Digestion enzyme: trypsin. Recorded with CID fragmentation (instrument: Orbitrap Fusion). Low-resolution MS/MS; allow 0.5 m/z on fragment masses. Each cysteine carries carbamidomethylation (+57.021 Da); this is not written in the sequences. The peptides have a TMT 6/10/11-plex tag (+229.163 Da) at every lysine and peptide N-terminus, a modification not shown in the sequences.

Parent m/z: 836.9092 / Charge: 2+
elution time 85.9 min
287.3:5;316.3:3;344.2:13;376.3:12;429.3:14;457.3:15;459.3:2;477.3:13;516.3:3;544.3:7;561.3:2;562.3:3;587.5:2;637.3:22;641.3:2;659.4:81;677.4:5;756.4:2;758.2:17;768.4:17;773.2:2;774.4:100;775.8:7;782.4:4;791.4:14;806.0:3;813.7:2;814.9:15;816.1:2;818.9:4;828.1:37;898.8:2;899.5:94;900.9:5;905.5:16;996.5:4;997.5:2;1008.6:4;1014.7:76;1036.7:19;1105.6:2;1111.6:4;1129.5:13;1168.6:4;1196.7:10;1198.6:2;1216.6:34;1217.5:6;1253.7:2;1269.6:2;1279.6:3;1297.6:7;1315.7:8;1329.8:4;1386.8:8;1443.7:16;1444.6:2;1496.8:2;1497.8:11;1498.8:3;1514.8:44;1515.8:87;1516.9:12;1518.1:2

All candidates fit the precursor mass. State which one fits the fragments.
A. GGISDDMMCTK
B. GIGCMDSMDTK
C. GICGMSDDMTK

A = GGISDDMMCTK. Matched b and y ions stand at 20 for A, 9 for B and 7 for C.

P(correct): 99%
Fragment annotation:
376.3  y1
477.3  y2
637.3  y3
768.4  y4
899.5  y5
1014.7  y6
1129.5  y7
1216.6  y8
1329.8  y9
1386.8  y10
287.3  b1
344.2  b2
457.3  b3
544.3  b4
659.4  b5
774.4  b6
905.5  b7
1036.7  b8
1196.7  b9
1297.6  b10
459.3  y2-H2O
996.5  y6-H2O
1111.6  y7-H2O
1198.6  y8-H2O
641.3  b5-H2O
756.4  b6-H2O
1279.6  b10-H2O
316.3  a2
429.3  a3
516.3  a4
1008.6  a8
1168.6  a9
828.1  p-H2O++
1217.5  y8 isotope